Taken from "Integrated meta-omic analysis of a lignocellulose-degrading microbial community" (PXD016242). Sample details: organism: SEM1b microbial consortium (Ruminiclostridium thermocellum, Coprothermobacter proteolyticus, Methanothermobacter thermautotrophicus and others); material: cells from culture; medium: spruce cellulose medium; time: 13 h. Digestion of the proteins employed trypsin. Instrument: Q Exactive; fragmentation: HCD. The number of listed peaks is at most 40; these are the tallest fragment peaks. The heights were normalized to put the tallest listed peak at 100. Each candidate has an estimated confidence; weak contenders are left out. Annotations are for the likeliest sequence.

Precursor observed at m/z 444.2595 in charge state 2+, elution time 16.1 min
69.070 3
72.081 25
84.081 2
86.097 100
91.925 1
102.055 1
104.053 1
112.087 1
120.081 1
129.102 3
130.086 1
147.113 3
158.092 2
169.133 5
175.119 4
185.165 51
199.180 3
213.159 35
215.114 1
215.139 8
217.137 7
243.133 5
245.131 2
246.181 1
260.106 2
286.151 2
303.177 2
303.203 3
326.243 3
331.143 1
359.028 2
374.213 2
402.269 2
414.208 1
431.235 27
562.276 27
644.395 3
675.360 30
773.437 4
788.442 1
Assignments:
m/z 175.12: y1 +R
m/z 303.18: y3 +AG
m/z 374.21: y4 +A
m/z 431.24: y5 +G
m/z 562.28: y6 +M
m/z 675.36: y7 +I
m/z 788.44: y8 +I
m/z 213.16: b2 +VI
m/z 326.24: b3 +I
m/z 158.09: y1-17
m/z 215.11: y2-17
m/z 286.15: y3-17
m/z 414.21: y5-17
m/z 185.17: a2
m/z 217.14: internal IM-28
m/z 245.13: internal IM
m/z 260.11: internal MGA
m/z 331.14: internal MGAA
m/z 72.08: imm. V
m/z 86.10: imm. L/I
m/z 104.05: imm. M
m/z 112.09: imm. R-17
Top hit: VIIMGAAGR (prob. 0.99)
Elemental formula: C38H70N12O10S
Monoisotopic mass: 886.5059 Da
Share of listed intensity explained: 86%
Backbone bonds with an ion: 7 of 8
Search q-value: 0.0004
Protein: CobW/HypB/UreG nucleotide-binding domain-containing protein (COPRO5265_1089, B5Y9F3)
Residues: 5-13
Protein's organism: Coprothermobacter proteolyticus
Measured neutral mass: 886.504 Da